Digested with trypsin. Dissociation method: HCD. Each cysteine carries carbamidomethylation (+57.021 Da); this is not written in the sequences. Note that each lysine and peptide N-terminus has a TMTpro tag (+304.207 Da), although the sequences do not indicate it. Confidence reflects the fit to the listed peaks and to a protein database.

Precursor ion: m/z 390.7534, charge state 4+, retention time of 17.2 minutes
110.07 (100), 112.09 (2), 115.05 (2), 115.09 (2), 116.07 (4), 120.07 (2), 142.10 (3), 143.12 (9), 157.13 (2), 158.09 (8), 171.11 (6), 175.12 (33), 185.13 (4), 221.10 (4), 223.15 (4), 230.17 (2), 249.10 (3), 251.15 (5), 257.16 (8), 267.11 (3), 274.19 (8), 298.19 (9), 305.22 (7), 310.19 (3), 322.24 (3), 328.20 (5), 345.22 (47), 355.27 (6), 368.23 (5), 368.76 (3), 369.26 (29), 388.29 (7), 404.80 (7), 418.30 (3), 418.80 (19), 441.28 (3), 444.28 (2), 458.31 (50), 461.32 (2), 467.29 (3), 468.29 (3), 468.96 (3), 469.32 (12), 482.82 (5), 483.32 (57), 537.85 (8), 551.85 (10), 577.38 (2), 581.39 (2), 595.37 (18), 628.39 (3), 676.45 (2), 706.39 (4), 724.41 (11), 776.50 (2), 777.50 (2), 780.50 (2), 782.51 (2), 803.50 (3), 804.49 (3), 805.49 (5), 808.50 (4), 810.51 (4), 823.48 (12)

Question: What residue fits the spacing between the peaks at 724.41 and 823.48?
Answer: Between the peaks lies a gap of 99.07, matching valine (V), for which the residue mass is 99.07.

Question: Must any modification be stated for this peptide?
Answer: No.

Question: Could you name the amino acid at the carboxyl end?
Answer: R, that is, arginine.

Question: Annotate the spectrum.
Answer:
110.07 → imm. H
483.32 → b3^2
458.31 → y4
345.22 → y3
175.12 → y1
369.26 → b1^2
418.80 → b2^2
595.37 → y5
823.48 → y7
724.41 → y6
551.85 → b4^2
298.19 → y5^2
143.12 → internal AV-28
274.19 → y2
257.16 → y2-17
158.09 → y1-17
305.22 → tag ion
171.11 → internal AV
368.23 → b4^3
328.20 → y3-17
251.15 → internal HL
185.13 → internal LA
223.15 → internal HL-28
706.39 → y6-18
267.11 → internal EH
441.28 → y4-17
249.10 → internal EH-18
112.09 → imm. R-17
157.13 → internal LA-28

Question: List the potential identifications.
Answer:
- KVEHLAVR (confidence 99%)